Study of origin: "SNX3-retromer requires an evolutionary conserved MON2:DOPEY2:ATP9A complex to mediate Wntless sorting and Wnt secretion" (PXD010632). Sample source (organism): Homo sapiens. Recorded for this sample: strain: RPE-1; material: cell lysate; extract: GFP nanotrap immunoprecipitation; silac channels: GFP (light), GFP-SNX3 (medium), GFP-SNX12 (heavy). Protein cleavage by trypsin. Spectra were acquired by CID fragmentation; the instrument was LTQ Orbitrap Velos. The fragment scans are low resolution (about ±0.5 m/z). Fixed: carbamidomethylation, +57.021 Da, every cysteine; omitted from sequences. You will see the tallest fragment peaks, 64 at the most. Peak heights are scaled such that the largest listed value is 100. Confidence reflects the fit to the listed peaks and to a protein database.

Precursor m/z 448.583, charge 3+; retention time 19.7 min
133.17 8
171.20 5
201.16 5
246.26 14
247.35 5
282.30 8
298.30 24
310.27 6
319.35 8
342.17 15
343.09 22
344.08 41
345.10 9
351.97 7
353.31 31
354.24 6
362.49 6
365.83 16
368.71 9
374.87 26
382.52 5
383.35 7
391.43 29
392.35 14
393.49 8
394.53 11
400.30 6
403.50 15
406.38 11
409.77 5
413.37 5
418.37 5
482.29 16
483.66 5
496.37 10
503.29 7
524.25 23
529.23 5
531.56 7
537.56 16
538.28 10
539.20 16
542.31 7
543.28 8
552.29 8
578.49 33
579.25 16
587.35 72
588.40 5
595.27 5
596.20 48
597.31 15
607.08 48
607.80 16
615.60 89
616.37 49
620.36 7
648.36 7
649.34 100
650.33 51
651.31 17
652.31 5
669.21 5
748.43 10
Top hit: LGVR(+10)PSQGGEAPR(+10) (99%)
Mods: a heavy SILAC label on R4 and a heavy SILAC label on R13 | Formula: C43[13C]12H94N12[15N]8O18 | Calculated mass: 1342.7220 Da | Share of listed intensity explained: 36% | Bonds covered: 9 of 12 | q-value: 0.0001 | Protein: Fibronectin (FN1, P02751) | Location: 1117-1129 | Protein's organism: Homo sapiens | Order not fixed by the main ion series: V3-P5, P12-R13
Fragment matches:
615.60 → y12^2+
587.35 → y11^2+
596.20 → y6
353.31 → y3
374.87 → b7^2+
365.83 → b7-H2O^2+
539.20 → y5
482.29 → y4
597.31 → y6 iso1
403.50 → b8^2+
406.38 → y8^2+
496.37 → b10^2+
748.43 → b7
282.30 → y2
620.36 → b6
354.24 → y3 iso1
171.20 → b2